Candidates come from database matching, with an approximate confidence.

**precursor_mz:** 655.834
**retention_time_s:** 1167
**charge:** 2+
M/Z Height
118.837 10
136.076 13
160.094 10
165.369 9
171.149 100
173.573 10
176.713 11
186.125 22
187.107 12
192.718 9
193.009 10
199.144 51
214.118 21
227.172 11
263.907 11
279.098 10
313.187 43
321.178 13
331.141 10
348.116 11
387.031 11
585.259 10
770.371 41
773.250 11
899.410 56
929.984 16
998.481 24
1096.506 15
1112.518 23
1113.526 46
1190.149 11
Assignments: y3 +SSK 321.178, y7 770.371, y8 +E 899.410, y9 +V 998.481, y10 +N 1112.518, b2 +VV 199.144, b3 +N 313.187, a2 171.149, VN-CO internal 186.125, VN internal 214.118
Best candidate: VVNVETNSFSSK
Assignment confidence: 90%
Mods: none
Theoretical neutral mass: 1309.6514 Da
Cleavages seen: 5 of 11
Organism: Clostridioides difficile

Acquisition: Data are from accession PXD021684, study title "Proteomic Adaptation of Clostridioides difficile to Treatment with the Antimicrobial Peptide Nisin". Source organism: Clostridioides difficile 630. Sample details: strain: 630Δerm; genotype: wild type; material: cells; medium: brain heart infusion; treatment: none (control, before nisin); time: 0 min; extract: membrane fraction; method: Q Exactive, top10 DDA. The proteins had been digested by trypsin. The experiment used HCD for fragmentation.